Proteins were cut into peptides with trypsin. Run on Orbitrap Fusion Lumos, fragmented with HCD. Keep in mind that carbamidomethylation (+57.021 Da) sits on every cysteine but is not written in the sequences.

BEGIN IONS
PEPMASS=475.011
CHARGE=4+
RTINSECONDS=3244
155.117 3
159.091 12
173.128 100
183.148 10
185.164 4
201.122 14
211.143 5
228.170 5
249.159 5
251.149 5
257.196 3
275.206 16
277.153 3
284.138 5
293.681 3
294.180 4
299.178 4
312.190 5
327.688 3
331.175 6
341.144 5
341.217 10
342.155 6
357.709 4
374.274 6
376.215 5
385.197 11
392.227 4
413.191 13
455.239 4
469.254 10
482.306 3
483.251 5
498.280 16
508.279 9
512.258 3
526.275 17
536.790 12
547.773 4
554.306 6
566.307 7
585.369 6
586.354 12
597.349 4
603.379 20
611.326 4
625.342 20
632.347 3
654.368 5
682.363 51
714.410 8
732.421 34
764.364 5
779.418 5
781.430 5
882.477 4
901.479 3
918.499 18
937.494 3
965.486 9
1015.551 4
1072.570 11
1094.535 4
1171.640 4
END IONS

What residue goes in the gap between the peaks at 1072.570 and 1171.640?
They sit 99.070 apart, and that matches valine (V) (residue mass 99.068).

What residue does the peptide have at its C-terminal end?
Lysine, K.

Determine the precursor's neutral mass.
M = (m/z − 1.00728) × 4 = 1896.015 Da.

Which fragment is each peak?
immonium W: 159.091
a2: 173.128
b2: 201.122
internal-VK: 228.170
internal-HL: 251.149
y2-H2O: 257.196
y2: 275.206
internal-PW: 284.138
y5-NH3^2+: 293.681
internal-GFH: 342.155
y6-H2O^2+: 357.709
y3: 374.274
internal-AGFH: 413.191
internal-GFHL: 455.239
y8^2+: 508.279
y9^2+: 536.790
y15^3+: 566.307
y5-H2O: 585.369
y5-NH3: 586.354
y5: 603.379
y6-H2O: 714.410
y6: 732.421
b9: 882.477
y7-NH3: 901.479
y7: 918.499
y8: 1015.551
y9: 1072.570
y10: 1171.640

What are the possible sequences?
TVAGFHLVGPWEQTVKK
Match confidence: 99%
Not ruled out: n/a

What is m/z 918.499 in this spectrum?
The ion y7 gives the peak at m/z 918.499; it corresponds to the last 7 residues (WEQTVKK), charge 1+.

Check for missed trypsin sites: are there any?
1, on the C-terminal side of K16.

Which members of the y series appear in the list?
y2, y3, y5, y6, y7, y8, y9, y10 and y15.